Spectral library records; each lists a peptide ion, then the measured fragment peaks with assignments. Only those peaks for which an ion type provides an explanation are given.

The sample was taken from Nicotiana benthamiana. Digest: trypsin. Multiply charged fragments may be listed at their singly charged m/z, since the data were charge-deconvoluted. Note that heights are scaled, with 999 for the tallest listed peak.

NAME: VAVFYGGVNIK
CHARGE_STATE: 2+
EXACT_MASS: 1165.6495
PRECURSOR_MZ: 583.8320
No.|m/z|relative abundance|ion
1|120.081|510|F immonium
2|136.075|80|Y immonium
3|143.118|383|a2
4|171.113|863|b2
5|270.181|318|b3
6|374.239|112|y3
7|530.329|87|y5
8|587.350|529|y6
9|750.415|917|y7
10|897.482|999|y8
11|996.551|325|y9
12|1067.589|127|y10
Conf.: very high, 99%

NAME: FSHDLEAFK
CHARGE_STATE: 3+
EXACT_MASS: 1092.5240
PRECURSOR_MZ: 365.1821
No.|m/z|relative abundance|ion
1|102.055|84|E immonium
2|110.071|143|H immonium
3|120.081|999|F immonium
4|129.102|346|y1-H2O
5|130.086|177|y1-NH3
6|147.113|323|y1
7|276.169|39|y2-H2O
8|294.181|72|y2
9|340.125|56|internal SHD
10|476.251|38|y4-H2O
11|487.193|93|b4
12|494.260|61|y4
13|572.281|56|a5
14|600.278|34|b5
15|722.371|90|y6
16|859.429|75|y7
17|928.452|41|y8-H2O
18|946.462|183|y8
Conf.: very high, 99%

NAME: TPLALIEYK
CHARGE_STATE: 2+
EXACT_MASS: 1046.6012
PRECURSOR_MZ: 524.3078
No.|m/z|relative abundance|ion
1|129.102|215|y1-H2O
2|130.086|115|y1-NH3
3|136.076|298|Y immonium
4|147.113|302|y1
5|157.133|48|internal LA-CO
6|171.113|325|a2
7|183.149|192|internal PL-CO
8|185.128|57|internal LA
9|199.108|219|b2
10|211.144|136|internal PL
11|282.181|81|internal PLA
12|310.176|321|y2
13|312.192|114|b3
14|383.229|91|b4
15|421.209|43|y3-H2O
16|439.220|92|y3
17|478.302|128|b5-H2O
18|496.313|56|b5
19|552.302|129|y4
20|665.387|288|y5
21|736.424|780|y6
22|849.507|603|y7
23|946.561|999|y8
Conf.: very high, 99%